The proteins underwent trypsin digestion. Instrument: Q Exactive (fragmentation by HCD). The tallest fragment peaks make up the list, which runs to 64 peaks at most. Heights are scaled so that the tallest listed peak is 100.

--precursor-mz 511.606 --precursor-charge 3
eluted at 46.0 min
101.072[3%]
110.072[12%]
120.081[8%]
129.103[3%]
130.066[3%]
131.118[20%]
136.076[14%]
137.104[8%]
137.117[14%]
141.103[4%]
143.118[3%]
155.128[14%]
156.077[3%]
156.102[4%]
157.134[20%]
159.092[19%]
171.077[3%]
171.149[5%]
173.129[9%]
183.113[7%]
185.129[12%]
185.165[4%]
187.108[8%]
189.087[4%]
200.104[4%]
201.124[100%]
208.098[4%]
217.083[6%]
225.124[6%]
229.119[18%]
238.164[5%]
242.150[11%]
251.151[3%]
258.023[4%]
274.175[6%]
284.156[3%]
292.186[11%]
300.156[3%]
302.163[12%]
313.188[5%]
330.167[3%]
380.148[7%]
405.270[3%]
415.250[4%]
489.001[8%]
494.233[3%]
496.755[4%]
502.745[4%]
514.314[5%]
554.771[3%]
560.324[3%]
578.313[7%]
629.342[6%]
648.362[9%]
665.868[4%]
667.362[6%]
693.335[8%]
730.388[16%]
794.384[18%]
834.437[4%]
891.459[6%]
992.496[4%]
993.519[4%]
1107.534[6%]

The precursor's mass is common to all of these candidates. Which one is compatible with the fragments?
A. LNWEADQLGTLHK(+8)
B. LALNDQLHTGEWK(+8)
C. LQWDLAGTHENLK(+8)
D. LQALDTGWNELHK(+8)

The answer is D.

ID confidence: 99%
Matched peaks: 155.128 = y1; 292.186 = y2; 405.270 = y3; 648.362 = y5; 834.437 = y6; 891.459 = y7; 992.496 = y8; 496.755 = y8^2+; 1107.534 = y9; 242.150 = b2; 313.188 = b3; 137.117 = y1-H2O; 274.175 = y2-H2O; 225.124 = b2-NH3; 300.156 = internal-ALD; 330.167 = internal-LDT; 101.072 = immonium Q; 110.072 = immonium H; 159.092 = immonium W